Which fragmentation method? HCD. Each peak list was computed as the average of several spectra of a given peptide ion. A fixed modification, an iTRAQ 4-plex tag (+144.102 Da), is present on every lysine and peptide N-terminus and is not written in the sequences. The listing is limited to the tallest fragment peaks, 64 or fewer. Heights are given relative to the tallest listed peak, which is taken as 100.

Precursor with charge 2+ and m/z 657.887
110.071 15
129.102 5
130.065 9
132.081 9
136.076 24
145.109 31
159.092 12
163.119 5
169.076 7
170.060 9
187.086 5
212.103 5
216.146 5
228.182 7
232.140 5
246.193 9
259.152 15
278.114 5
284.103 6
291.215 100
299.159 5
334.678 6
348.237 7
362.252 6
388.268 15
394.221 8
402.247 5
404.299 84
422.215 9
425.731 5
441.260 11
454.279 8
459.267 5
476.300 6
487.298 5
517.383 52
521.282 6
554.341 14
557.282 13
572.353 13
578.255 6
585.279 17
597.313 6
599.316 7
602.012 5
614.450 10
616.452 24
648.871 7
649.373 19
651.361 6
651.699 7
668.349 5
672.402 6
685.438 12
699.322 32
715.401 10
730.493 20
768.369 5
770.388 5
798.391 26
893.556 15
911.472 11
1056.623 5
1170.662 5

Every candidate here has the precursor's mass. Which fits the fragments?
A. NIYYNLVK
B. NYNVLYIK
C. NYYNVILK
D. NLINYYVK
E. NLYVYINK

C. Per candidate, the matched b and y ions number 3 for A, 7 for B, 13 for C, 3 for D and 3 for E.

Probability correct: 0.99
What each peak is:
ion	m/z
y1	291.215
y2	404.299
y3	517.383
b4	699.322
cleaved tag	145.109
b5	798.391
y4	616.452
imm(Y)	136.076
y5	730.493
p-NH3^2	649.373
b3	585.279
y6	893.556
b1	259.152
a3	557.282
b6	911.472
b2	422.215
a2	394.221
y7	1056.623
int. YN	278.114
a5	770.388